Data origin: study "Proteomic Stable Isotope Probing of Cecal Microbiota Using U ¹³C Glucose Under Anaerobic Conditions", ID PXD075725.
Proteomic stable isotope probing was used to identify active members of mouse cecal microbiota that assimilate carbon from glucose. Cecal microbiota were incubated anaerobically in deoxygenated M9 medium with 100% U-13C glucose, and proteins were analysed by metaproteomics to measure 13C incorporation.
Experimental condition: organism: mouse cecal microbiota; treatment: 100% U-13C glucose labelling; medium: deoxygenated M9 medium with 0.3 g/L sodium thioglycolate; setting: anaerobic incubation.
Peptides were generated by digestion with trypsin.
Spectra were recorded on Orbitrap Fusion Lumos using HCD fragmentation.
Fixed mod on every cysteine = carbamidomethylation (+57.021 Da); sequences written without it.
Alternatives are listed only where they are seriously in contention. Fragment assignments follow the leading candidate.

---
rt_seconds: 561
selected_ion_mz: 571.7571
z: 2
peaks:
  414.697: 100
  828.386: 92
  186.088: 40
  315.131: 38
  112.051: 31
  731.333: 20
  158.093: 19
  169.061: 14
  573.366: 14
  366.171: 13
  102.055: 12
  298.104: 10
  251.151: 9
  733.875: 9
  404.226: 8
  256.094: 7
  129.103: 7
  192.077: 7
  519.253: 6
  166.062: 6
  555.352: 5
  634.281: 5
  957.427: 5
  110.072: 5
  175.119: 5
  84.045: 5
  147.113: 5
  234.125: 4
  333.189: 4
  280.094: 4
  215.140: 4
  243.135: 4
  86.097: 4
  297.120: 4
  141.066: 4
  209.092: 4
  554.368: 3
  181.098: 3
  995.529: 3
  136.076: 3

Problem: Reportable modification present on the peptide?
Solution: None to report.

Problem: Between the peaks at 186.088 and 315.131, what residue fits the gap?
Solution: gap=129.043; residue=glutamate (E); residue mass=129.043

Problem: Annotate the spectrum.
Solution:
mz,ion
175.119,y1 +R
333.189,y3 +SA
404.226,y4 +A
519.253,y5 +D
634.281,y6 +D
731.333,y7 +P
366.171,y7^2
828.386,y8 +P
414.697,y8^2
957.427,y9 +E
186.088,b2 +NA
315.131,b3 +E
169.061,b2-17
297.120,b3-18
298.104,b3-17
158.093,a2
84.045,imm(E-18)
102.055,imm(E)

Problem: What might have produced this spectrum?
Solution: NAEPPDDASAR (prob. 99%)

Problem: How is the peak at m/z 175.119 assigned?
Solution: Identity of m/z 175.119: y1 - the last residue (R), charge 1+.

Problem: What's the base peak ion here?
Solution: The identity of the m/z 414.697 peak is y8^2: the last 8 residues (PPDDASAR), charge 2+.

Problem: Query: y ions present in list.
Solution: y1, y3, y4, y5, y6, y7, y8 and y9.

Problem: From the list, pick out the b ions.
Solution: b2 and b3.